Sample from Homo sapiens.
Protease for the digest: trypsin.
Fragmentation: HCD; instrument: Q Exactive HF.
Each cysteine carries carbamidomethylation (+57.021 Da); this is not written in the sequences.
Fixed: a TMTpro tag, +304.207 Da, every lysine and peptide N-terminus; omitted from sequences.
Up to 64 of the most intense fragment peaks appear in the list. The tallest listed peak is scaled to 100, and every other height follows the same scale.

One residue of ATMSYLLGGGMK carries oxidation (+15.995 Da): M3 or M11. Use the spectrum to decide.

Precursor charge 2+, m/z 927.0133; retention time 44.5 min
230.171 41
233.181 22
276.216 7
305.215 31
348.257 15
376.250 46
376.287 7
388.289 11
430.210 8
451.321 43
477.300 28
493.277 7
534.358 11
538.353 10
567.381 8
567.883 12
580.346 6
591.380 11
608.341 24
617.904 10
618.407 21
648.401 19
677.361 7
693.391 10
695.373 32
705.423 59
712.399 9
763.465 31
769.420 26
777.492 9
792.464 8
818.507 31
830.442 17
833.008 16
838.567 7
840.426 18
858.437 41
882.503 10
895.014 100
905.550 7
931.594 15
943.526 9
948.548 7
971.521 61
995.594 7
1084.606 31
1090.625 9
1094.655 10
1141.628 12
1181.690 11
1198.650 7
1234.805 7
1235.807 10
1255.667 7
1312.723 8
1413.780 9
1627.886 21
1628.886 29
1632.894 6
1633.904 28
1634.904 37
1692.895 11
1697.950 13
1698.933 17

The modification lies on M11, hence ATMSYLLGGGM(+15.99)K. Evidence: b4 at 695.373, b5 at 858.437 and b6 at 971.521. Fits M11. Does not fit M3.

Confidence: 99%
Fragment assignments:
* 305.215 = whole tag
* 348.257 = a1
* 376.250 = b1
* 451.321 = y1
* 477.300 = b2
* 534.358 = y2-CH4SO
* 580.346 = a3
* 591.380 = y3-CH4SO
* 608.341 = b3
* 648.401 = y4-CH4SO
* 677.361 = b4-H2O
* 695.373 = b4
* 705.423 = y5-CH4SO
* 712.399 = y4
* 769.420 = y5
* 818.507 = y6-CH4SO
* 830.442 = a5
* 840.426 = b5-H2O
* 858.437 = b5
* 882.503 = y6
* 895.014 = precursor-CH4SO++
* 931.594 = y7-CH4SO
* 943.526 = a6
* 971.521 = b6
* 995.594 = y7
* 1084.606 = b7
* 1094.655 = y8-CH4SO
* 1141.628 = b8
* 1181.690 = y9-CH4SO
* 1198.650 = b9
* 1255.667 = b10
* 1312.723 = y10-CH4SO
* 1413.780 = y11-CH4SO